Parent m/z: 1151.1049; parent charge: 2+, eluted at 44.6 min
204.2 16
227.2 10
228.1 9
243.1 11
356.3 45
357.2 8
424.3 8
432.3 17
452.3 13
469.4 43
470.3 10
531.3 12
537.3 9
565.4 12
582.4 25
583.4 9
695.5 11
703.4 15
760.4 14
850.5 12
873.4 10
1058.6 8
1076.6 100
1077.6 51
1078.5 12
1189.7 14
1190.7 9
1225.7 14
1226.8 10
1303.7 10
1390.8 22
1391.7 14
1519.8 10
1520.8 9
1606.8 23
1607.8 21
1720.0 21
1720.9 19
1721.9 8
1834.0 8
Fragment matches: 204.2 = y2; 356.3 = b3; 357.2 = b3 iso1; 432.3 = y4; 452.3 = b4-NH3; 469.4 = b4; 470.3 = b4 iso1; 531.3 = y5; 565.4 = b5-NH3; 582.4 = b5; 583.4 = b5 iso1; 695.5 = b6; 703.4 = y7; 760.4 = y14++; 850.5 = y8; 1058.6 = y10-H2O; 1076.6 = y10; 1077.6 = y10 iso1; 1189.7 = y11; 1190.7 = y11 iso1; 1225.7 = b11; 1226.8 = b11 iso1; 1303.7 = y12; 1390.8 = y13; 1391.7 = y13 iso1; 1519.8 = y14; 1520.8 = y14 iso1; 1606.8 = y15; 1607.8 = y15 iso1; 1720.0 = y16; 1720.9 = y16 iso1
Hits:
1) LNQLILSESNLPEFGDVDIGK (almost certain)
Mods: none; Molecular formula: C102H165N25O35; Theoretical neutral mass: 2300.1900 Da; Source protein: Arginine--tRNA ligase (argS, A9A493); Location: 95-115; Species: Nitrosopumilus maritimus; Precursor neutral mass: 2300.195 Da; Order not fixed by the main ion series: L1-Q3, P12-E13, G15-D16, D18-I19, G20-K21

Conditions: The sample comes from Nitrosopumilus maritimus SCM1. Digested with trypsin. Spectra were acquired on Orbitrap Fusion. Fragment masses are of low resolution, good to about 0.5 m/z.